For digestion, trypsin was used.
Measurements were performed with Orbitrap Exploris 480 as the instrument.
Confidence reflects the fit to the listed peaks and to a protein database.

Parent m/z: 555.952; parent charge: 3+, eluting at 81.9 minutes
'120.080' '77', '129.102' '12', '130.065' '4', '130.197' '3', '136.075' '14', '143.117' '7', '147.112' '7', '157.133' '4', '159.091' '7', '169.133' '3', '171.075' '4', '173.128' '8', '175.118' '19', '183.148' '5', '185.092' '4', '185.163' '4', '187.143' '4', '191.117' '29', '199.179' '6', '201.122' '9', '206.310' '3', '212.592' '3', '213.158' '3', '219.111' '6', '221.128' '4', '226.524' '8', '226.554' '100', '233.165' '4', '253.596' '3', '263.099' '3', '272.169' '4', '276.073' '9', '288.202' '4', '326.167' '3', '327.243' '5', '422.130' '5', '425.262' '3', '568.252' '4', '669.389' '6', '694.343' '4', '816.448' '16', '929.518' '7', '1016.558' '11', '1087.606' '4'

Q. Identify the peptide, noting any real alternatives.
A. AFDGSTASLFLMHIR
Confidence: confident, 99%

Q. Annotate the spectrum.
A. {"120.080": "imm(F)", "175.118": "y(1)", "191.117": "a(2)", "219.111": "b(2)", "288.202": "y(2)", "425.262": "y(3)", "669.389": "y(5)", "816.448": "y(6)", "929.518": "y(7)", "1016.558": "y(8)", "1087.606": "y(9)"}

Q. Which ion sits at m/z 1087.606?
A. Assignment for m/z 1087.606: y(9), i.e. the last 9 residues (ASLFLMHIR), charge 1+.

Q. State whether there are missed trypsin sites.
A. None.

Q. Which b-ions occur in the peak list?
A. b2.